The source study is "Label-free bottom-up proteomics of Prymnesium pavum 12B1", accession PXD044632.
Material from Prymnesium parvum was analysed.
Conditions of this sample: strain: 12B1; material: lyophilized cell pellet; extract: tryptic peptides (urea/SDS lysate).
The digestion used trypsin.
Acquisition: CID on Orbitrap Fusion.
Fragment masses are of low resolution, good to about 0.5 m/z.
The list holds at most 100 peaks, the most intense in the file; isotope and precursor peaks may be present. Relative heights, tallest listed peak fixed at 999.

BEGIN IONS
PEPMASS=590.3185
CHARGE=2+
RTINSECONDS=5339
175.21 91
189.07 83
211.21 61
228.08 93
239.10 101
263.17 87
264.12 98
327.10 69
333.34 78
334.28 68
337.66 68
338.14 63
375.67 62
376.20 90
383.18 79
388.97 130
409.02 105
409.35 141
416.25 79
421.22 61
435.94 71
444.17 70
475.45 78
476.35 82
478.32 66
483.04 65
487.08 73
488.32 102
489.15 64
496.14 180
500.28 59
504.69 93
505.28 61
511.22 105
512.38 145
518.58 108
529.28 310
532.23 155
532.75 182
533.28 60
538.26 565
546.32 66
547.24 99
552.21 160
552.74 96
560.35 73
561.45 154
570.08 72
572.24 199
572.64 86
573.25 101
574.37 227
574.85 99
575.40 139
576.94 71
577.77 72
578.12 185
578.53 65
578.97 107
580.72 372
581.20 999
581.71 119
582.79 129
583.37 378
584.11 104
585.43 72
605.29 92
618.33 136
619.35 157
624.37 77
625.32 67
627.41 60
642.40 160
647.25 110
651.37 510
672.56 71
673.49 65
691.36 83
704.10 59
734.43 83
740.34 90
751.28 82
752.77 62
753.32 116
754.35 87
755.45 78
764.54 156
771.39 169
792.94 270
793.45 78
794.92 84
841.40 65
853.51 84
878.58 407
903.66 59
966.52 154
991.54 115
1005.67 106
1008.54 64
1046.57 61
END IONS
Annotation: y1 = 175.21; b2 = 189.07; y2-H2O = 228.08; y3 = 409.35; b4 = 416.25; b5-H2O = 511.22; b5-NH3 = 512.38; b5 = 529.28; y4 = 538.26; prec-H2O²⁺ = 581.20; b6-H2O = 624.37; b6 = 642.40; y5 = 651.37; y6 = 764.54; b7 = 771.39; y7 = 878.58; y8 = 991.54; b9 = 1005.67
Leading candidate: STLNLLEYAR, 99%
Modified residues: none; Share of listed intensity explained: 34%; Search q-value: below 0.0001; Protein: NAD(P)-binding domain-containing protein (AB1Y20_003706, A0AB34J5E6); Organism: Prymnesium parvum; Observed mass: 1178.622 Da